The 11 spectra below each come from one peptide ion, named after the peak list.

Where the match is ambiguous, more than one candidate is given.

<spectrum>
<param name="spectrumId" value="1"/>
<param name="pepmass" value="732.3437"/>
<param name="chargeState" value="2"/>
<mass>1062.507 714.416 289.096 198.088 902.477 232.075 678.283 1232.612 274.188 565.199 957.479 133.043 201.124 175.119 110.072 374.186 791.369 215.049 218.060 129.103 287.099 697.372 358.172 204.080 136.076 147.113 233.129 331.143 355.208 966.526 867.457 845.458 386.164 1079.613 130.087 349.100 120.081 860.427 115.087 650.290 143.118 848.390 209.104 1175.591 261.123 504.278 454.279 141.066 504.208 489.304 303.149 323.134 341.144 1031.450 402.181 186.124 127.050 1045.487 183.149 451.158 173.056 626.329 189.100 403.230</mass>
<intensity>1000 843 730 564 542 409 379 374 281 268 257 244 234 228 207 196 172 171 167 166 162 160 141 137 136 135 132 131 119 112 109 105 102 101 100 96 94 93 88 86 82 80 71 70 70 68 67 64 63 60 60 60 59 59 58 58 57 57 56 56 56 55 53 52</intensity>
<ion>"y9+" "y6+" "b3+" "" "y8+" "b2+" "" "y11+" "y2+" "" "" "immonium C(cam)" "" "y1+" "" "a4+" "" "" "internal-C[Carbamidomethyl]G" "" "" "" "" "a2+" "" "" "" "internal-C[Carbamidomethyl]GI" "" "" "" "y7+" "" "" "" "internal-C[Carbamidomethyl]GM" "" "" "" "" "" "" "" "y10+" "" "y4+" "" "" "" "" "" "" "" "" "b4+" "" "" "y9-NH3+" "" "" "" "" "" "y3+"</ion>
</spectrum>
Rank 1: AC[Carbamidomethyl]GIC[Carbamidomethyl]GMPLTEVR
Confidence in the match: almost certain
Also possible: none
Neutral mass: 1462.673 Da

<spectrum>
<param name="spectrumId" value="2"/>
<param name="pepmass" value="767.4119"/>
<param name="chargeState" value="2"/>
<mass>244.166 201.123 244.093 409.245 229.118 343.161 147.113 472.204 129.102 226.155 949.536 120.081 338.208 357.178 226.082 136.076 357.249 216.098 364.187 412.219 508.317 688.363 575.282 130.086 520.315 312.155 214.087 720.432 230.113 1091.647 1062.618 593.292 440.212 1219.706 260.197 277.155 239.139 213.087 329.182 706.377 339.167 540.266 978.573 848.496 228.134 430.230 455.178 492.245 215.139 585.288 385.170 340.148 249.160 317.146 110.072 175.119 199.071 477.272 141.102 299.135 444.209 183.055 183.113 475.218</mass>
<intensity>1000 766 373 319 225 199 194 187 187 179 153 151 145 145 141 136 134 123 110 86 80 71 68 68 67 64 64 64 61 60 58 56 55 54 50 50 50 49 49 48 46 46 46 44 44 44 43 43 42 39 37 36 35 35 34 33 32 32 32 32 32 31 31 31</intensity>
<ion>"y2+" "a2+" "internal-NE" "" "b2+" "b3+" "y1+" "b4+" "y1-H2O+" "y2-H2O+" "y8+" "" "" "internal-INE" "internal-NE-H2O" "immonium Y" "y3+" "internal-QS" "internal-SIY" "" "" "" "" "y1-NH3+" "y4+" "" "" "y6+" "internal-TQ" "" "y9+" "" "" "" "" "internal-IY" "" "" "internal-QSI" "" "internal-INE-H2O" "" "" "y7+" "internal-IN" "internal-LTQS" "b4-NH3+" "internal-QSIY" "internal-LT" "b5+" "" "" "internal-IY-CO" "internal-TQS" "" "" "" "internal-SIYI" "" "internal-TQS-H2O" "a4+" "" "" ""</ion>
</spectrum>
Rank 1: DINELTQSIYIPK
Confidence in the match: almost certain
Also possible: none
Neutral mass: 1532.809 Da

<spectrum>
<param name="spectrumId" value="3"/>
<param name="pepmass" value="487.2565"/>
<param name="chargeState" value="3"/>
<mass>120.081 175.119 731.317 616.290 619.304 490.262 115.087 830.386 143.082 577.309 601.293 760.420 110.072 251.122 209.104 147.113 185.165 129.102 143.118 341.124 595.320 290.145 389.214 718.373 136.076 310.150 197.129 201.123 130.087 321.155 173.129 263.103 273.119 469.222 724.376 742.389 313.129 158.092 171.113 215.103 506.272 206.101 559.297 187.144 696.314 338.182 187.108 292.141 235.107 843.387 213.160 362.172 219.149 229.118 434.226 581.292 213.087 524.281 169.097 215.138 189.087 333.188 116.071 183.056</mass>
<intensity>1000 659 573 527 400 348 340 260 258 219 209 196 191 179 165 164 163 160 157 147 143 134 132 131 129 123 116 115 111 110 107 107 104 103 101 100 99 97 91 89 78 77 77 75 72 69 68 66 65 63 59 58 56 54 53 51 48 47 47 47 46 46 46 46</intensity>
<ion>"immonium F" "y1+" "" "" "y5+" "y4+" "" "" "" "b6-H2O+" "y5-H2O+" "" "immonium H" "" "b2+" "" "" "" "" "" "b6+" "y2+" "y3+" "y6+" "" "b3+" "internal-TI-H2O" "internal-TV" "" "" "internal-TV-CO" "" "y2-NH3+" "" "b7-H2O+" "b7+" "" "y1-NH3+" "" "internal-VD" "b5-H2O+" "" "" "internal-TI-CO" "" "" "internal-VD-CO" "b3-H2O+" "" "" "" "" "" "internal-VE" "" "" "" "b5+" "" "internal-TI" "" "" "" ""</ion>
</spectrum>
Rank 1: AHTITAFVETVDR
Confidence in the match: almost certain
Also possible: none
Neutral mass: 1458.748 Da

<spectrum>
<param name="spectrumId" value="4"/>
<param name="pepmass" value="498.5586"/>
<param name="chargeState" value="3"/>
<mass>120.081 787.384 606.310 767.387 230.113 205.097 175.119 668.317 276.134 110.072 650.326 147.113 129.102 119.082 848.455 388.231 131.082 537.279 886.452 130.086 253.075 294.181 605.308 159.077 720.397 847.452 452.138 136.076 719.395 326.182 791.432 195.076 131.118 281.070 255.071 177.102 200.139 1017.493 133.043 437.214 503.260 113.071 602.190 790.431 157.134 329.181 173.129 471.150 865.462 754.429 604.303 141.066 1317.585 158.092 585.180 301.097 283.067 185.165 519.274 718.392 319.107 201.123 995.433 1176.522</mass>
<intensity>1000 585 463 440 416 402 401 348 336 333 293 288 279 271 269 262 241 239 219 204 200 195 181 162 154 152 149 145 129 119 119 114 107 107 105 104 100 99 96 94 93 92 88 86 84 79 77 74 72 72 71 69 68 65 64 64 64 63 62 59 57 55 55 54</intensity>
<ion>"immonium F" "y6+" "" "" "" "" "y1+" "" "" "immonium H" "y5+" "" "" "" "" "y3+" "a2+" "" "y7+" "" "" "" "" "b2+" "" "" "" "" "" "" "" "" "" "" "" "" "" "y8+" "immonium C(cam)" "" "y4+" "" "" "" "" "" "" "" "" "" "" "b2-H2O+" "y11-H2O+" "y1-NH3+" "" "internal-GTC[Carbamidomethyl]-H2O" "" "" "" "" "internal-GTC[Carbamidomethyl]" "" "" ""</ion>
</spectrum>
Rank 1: ASGTC[Carbamidomethyl]MVHFDNVR
Confidence in the match: almost certain
Also possible: none
Source protein: Short/branched chain specific acyl-CoA dehydrogenase, mitochondrial (LOC118276297, A0A2H1WIL0)
Neutral mass: 1492.654 Da

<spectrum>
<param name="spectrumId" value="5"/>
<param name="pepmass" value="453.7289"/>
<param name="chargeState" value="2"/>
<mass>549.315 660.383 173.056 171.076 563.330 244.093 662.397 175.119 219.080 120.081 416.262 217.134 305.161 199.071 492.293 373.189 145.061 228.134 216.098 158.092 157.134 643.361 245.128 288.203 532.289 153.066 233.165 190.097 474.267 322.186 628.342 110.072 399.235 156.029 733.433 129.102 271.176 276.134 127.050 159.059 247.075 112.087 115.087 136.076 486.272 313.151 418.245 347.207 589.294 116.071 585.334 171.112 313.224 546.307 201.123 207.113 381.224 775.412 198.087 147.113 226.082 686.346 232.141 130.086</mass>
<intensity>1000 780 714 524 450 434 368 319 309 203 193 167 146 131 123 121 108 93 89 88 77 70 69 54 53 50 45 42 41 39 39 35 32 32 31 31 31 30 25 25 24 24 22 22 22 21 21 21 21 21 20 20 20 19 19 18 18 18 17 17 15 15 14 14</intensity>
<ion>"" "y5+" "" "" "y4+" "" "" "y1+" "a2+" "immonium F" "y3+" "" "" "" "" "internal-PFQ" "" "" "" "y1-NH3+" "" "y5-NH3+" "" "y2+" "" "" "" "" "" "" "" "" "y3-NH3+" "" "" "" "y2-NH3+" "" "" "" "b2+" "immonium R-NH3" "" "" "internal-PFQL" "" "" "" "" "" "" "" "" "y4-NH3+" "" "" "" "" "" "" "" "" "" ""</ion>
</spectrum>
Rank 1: DMPFQLR
Confidence in the match: almost certain
Also possible: none
Source protein: Mediator of RNA polymerase II transcription subunit 18 (LOC118262652, A0A2H1W0Z3)
Neutral mass: 905.443 Da

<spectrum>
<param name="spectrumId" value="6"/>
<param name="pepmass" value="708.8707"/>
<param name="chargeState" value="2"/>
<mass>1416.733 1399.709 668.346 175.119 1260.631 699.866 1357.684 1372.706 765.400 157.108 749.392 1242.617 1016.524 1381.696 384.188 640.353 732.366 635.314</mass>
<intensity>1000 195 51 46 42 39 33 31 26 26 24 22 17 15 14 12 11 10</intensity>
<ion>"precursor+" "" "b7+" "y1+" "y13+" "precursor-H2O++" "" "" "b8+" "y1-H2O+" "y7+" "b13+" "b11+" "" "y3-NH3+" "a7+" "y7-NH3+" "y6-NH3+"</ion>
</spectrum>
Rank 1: RPQGGTAPPPGPER
Confidence in the match: highly likely
Also possible: none
Neutral mass: 1415.727 Da

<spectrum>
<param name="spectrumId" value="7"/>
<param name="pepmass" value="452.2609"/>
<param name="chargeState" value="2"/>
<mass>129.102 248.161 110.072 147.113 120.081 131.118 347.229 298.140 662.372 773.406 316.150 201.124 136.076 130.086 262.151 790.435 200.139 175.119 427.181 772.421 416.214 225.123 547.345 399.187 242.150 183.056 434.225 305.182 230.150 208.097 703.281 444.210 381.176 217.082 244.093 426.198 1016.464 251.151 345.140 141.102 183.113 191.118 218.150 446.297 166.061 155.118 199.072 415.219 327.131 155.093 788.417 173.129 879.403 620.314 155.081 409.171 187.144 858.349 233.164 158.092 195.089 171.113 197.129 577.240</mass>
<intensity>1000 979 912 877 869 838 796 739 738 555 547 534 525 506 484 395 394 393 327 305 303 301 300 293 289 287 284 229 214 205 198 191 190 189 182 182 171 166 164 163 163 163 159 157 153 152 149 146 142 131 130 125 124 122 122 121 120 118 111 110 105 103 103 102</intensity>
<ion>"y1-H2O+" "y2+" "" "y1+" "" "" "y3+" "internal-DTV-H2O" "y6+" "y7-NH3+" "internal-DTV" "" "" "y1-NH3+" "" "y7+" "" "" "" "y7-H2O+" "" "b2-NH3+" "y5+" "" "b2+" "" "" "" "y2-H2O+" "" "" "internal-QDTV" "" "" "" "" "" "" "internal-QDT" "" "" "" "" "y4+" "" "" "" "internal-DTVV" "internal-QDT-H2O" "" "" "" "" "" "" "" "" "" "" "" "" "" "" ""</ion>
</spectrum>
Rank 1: IQDTVVTK
Confidence in the match: almost certain
Also possible: none
Neutral mass: 902.507 Da

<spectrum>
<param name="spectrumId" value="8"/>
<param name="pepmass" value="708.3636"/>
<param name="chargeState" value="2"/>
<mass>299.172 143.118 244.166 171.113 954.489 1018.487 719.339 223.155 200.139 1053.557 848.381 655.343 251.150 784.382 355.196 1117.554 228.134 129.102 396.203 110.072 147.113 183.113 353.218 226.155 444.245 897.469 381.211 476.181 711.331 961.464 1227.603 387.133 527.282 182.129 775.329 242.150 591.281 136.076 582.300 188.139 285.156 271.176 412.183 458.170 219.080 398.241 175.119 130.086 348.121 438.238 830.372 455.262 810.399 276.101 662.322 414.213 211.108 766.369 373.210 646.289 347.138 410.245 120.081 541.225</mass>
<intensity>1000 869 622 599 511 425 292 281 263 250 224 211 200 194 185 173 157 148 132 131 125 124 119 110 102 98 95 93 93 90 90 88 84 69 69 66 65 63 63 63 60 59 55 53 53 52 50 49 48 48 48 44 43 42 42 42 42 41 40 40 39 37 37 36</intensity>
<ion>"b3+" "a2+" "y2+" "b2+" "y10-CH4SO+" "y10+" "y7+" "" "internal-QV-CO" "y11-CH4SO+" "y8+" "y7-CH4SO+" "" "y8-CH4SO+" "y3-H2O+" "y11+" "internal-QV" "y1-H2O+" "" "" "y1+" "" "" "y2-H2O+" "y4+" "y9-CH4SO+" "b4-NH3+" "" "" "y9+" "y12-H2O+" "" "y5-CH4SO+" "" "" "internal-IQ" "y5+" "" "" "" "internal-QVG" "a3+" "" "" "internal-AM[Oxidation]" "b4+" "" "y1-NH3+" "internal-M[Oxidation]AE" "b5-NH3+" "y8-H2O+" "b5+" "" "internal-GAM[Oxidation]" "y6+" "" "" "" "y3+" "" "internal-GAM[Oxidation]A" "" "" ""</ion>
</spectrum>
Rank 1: GIQVGLEGAM[Oxidation]AEPK
Confidence in the match: almost certain
Also possible: none
Neutral mass: 1414.713 Da

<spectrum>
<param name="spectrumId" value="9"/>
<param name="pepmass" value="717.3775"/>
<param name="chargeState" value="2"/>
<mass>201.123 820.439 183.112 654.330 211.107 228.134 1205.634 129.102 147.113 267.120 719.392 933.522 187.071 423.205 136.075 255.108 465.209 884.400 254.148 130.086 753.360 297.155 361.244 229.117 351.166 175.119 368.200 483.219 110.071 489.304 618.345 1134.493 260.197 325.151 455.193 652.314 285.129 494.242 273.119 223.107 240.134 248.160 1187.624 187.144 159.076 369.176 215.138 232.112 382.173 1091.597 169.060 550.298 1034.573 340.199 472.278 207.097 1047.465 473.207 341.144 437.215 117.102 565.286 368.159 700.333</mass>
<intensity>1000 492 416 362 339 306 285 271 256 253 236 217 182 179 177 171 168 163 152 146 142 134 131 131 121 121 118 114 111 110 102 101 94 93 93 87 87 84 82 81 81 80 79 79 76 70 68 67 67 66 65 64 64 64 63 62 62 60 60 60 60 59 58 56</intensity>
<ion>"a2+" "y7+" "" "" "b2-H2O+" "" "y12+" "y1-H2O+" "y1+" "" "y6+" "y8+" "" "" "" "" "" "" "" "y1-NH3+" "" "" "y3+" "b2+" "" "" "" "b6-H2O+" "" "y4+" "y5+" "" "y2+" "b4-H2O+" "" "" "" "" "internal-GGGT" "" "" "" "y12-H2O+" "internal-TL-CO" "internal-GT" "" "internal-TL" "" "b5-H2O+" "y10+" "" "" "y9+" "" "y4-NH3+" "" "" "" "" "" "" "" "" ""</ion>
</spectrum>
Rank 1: EVGGGTLTTEQTLK
Confidence in the match: almost certain
Also possible: none
Source protein: Cell adhesion molecule Dscam2 isoform X20 (LOC118265174, A0A9R0EAN0)
Neutral mass: 1432.740 Da

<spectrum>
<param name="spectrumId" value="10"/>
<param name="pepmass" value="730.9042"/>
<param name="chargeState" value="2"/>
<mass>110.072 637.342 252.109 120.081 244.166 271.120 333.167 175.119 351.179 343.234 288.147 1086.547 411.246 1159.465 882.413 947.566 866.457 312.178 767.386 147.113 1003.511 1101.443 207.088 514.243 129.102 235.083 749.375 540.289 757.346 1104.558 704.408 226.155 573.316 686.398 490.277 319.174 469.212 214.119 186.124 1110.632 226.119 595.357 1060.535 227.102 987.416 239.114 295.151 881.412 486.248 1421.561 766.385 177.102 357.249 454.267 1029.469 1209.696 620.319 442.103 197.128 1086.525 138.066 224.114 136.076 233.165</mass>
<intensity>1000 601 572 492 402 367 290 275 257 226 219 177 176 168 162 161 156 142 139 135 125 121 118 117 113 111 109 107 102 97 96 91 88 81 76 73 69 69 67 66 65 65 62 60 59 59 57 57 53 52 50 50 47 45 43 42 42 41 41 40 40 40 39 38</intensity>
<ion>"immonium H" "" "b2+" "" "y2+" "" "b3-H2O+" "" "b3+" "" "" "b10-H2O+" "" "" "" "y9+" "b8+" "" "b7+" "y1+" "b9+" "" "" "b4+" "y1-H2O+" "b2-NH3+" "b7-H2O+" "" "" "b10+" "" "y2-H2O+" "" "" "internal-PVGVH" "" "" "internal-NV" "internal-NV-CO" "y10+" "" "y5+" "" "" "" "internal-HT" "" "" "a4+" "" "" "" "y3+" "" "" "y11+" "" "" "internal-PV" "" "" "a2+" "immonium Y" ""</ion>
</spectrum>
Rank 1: HNVYPVGVHTLPK
Confidence in the match: almost certain
Also possible: none
Source protein: Adenosylhomocysteinase (LOC118273496, A0A2H1VCY7)
Neutral mass: 1459.794 Da

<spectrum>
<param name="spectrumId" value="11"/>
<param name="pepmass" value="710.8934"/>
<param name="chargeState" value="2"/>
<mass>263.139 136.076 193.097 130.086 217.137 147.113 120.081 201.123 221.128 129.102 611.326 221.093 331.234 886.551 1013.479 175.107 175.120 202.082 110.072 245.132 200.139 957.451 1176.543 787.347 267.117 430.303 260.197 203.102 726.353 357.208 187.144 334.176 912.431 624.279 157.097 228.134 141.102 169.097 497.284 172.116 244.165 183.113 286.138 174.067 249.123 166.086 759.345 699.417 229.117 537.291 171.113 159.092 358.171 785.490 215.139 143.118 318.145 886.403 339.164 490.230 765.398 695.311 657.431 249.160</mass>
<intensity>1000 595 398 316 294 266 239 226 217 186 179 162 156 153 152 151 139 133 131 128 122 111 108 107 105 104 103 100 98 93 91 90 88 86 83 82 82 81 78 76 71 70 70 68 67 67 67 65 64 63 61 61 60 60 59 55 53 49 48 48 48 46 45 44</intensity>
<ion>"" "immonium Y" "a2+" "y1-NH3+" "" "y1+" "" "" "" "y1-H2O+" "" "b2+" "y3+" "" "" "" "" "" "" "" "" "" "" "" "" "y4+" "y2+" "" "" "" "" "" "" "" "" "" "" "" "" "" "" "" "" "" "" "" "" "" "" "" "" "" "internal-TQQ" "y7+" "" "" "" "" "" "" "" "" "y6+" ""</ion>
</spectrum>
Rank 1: GYSNLTQQVVALK
Confidence in the match: almost certain
Also possible: none
Neutral mass: 1419.772 Da

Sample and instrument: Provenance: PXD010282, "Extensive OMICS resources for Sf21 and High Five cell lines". The study's record names Spodoptera frugiperda and Trichoplusia ni. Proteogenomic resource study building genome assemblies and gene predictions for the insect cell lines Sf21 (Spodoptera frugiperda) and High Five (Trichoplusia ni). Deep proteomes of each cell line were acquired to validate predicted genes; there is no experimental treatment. Protease: trypsin. The peak lists were processed by MaxQuant, which moves fragments of known charge to their 1+ m/z.